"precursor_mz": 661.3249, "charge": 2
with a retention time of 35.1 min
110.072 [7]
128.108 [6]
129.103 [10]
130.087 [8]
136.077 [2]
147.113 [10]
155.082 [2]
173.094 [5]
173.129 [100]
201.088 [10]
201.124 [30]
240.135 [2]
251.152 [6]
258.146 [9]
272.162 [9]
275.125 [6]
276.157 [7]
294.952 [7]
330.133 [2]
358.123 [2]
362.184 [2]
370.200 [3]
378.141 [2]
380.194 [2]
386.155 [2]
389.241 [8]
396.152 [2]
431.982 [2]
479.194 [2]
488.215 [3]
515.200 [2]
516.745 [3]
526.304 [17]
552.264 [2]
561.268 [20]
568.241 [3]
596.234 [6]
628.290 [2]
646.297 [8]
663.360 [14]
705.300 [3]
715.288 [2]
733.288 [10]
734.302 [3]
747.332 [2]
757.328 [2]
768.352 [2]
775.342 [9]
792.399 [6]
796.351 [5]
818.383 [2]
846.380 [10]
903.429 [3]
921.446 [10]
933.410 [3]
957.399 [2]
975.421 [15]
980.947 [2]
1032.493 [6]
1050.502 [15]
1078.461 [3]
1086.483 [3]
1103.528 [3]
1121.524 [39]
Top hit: SIAEEEHHLEK
Match probability: 99%
Modified residues: none; Chemical formula: C56H88N16O21; Mass error: +3.2 ppm; Explained intensity: 71%; Backbone bonds with an ion: 9 of 10; Protein match: Synaptotagmin-16 (SYT16, Q17RD7); Protein's organism: Homo sapiens
Identified fragments:
y1	147.113
y2	276.157
y3	389.241
y4	526.304
y5	663.360
y6	792.399
y7	921.446
y9	1121.524
y9²⁺	561.268
b2	201.124
b3	272.162
b7	796.351
b8	933.410
y1-H2O	129.103
y1-NH3	130.087
y2-H2O	258.146
y7-H2O	903.429
y8-H2O²⁺	516.745
y9-H2O²⁺	552.264
a2	173.129
a7	768.352
int AE-CO	173.094
int AE	201.088
int HL	251.152
int HH	275.125
int AEE	330.133
int HLE-H2O	362.184
int EEH-H2O	378.141
int HLE	380.194
int EEH	396.152
immonium H	110.072

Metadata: Sample: Homo sapiens. The method of fragmentation was HCD.